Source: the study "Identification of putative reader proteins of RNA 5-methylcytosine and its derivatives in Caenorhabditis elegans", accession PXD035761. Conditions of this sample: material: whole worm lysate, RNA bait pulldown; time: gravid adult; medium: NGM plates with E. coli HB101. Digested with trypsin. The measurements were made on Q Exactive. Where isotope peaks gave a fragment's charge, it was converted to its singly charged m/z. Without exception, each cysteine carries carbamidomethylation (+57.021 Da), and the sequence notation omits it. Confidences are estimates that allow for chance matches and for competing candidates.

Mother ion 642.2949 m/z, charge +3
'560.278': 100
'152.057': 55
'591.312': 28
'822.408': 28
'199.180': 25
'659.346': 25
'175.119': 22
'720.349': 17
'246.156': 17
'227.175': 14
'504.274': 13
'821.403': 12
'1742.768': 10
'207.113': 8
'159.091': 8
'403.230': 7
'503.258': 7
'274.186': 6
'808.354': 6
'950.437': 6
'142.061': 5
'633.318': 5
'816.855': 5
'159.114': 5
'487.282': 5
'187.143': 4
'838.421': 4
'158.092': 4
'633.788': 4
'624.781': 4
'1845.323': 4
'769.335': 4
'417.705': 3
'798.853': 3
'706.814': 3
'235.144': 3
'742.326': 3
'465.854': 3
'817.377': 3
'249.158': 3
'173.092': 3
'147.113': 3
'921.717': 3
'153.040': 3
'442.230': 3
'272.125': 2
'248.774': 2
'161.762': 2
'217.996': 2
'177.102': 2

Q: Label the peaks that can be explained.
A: 175.119 -> y1 | 274.186 -> y2 | 403.230 -> y3 | 504.274 -> y4 | 591.312 -> y5 | 720.349 -> y6 | 821.403 -> y7 | 950.437 -> y8 | 227.175 -> b2 | 158.092 -> y1-NH3 | 742.326 -> b7-H2O | 199.180 -> a2

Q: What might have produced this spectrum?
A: LLESSDDSQETESTEVR (prob. 99%)

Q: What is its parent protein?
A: ATP-dependent RNA helicase (CELE_F55F8.2, P91340), residues 218 to 234.